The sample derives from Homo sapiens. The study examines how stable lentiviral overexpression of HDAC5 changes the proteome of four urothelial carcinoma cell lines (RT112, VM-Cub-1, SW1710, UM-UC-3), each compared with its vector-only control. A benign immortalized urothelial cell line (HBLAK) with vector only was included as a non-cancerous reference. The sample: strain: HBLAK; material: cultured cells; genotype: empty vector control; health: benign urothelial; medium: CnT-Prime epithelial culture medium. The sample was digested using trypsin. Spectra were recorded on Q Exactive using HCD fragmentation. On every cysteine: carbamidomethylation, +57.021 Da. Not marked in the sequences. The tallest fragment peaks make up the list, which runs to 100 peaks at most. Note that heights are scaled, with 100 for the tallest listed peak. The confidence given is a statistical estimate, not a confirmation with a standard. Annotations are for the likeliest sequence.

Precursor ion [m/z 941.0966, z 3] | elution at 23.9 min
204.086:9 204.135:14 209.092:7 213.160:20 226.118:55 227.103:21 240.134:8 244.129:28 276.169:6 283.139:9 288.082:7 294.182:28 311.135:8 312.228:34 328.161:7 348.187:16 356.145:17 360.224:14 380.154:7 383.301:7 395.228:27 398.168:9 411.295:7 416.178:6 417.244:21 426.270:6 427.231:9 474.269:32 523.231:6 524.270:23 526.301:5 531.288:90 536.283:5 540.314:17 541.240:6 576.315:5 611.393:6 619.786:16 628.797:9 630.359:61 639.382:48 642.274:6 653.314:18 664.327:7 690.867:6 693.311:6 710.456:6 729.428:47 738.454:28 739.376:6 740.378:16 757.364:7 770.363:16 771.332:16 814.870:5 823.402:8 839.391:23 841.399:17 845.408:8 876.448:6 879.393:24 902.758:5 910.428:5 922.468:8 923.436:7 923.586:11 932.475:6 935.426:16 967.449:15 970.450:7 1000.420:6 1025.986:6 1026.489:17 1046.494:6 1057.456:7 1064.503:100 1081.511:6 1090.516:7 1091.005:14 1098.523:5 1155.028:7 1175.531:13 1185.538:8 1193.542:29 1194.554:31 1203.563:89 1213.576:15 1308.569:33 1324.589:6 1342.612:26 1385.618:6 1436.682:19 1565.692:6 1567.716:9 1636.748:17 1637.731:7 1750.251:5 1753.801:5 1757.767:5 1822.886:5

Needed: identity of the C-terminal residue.
K (lysine).

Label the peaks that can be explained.
209.092 = PE-H2O internal, 226.118 = PGA internal, 227.103 = PE internal, 244.129 = DK internal, 276.169 = y2-H2O+, 288.082 = b3+, 294.182 = y2+, 356.145 = PEE internal, 395.228 = y3+, 398.168 = b4-H2O+, 416.178 = b4+, 524.270 = y4+, 541.240 = PGAWE internal, 619.786 = b12-H2O++, 628.797 = b12++, 642.274 = b6+, 653.314 = y5+, 693.311 = b13++, 757.364 = b14++, 814.870 = b15++, 839.391 = y6+, 845.408 = y22+++, 879.393 = b16++, 902.758 = y24+++, 910.428 = y7+, 935.426 = precursor-NH3+++, 967.449 = y8+, 1000.420 = b9+, 1025.986 = y18++, 1046.494 = y9-H2O+, 1064.503 = y9+, 1081.511 = y19-H2O++, 1090.516 = y19++, 1155.028 = y20++, 1175.531 = y10-H2O+, 1185.538 = b11+, 1193.542 = y10+, 1194.554 = y21-H2O++, 1203.563 = y21++, 1308.569 = y11+, 1385.618 = b13+, 1436.682 = y12+, 1565.692 = y13+, 1636.748 = y14+, 1757.767 = b16+

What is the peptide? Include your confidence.
  DGDKPEETQGKAEKDEPGAWEETFK, probability 0.99